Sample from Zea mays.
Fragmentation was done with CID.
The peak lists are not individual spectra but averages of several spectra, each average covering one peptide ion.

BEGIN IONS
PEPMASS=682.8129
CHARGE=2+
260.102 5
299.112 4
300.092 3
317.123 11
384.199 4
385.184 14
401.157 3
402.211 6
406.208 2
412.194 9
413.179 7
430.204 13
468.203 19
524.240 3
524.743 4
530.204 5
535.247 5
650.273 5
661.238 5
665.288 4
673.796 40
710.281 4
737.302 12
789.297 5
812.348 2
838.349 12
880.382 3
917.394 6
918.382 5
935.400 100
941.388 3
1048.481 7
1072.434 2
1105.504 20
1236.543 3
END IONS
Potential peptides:
- QMGLPTSDEMQK: 99%
Mods: none; Chemical formula: C55H93N15O21S2; Backbone bonds with an ion: 9 of 11
Assigned peaks: 935.400 = y8; 673.796 = precursor-H2O++; 1105.504 = y10; 468.203 = y8++; 430.204 = b4; 737.302 = y6; 838.349 = y7; 317.123 = b3; 412.194 = b4-H2O; 413.179 = b4-NH3; 1048.481 = y9; 402.211 = a4; 917.394 = y8-H2O; 260.102 = b2; 650.273 = y5; 530.204 = int(PTSDE); 535.247 = y4; 661.238 = int(PTSDEM); 918.382 = y8-NH3; 524.743 = y9++; 299.112 = b3-H2O; 401.157 = int(PTSD); 941.388 = b9-H2O; 1236.543 = y11; 812.348 = b8-H2O; 406.208 = y3; 1072.434 = b10-H2O